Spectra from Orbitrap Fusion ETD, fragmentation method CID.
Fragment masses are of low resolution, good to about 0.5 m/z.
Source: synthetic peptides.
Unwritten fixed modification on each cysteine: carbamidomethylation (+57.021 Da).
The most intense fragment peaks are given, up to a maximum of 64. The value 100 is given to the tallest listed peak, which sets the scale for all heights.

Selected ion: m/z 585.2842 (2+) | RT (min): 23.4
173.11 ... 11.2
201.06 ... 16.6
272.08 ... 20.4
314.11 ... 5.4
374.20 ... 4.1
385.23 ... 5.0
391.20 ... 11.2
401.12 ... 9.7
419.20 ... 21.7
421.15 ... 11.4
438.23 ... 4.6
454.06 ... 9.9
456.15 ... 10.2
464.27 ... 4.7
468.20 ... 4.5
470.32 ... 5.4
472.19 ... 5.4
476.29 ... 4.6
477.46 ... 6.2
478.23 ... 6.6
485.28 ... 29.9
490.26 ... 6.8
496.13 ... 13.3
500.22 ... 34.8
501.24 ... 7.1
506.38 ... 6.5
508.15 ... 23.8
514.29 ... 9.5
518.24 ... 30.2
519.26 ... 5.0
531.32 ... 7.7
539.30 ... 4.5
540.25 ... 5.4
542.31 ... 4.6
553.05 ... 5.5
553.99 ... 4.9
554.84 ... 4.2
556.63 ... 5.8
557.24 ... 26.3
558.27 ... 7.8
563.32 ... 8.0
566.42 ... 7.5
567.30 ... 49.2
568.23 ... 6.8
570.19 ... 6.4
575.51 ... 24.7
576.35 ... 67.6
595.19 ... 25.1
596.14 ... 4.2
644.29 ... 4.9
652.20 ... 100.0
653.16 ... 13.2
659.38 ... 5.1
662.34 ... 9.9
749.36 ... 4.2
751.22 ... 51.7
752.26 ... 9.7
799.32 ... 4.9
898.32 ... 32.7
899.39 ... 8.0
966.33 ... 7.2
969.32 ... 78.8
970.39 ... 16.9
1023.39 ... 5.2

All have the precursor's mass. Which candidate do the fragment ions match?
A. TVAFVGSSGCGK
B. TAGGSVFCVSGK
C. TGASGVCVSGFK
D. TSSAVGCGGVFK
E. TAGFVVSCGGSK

A

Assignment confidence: firm
Assignments: y7 = 652.20, y10 = 969.32, p-H2O^2 = 576.35, y8 = 751.22, b5-H2O = 500.22, y9 = 898.32, b5 = 518.24, y10^2 = 485.28, b6-H2O = 557.24, y6 = 595.19, y5 = 508.15, b4 = 419.20, b3 = 272.08, y10 13C = 970.39, b2 = 201.06, y7 13C = 653.16, y4 = 421.15, a2 = 173.11, a4 = 391.20, b7 = 662.34, b4-H2O = 401.12, y8 13C = 752.26, y9 13C = 899.39, b6-H2O 13C = 558.27, b10 = 966.33, a5 = 490.26, b11 = 1023.39, b5 13C = 519.26, b7-H2O = 644.29, b8 = 749.36, y6 13C = 596.14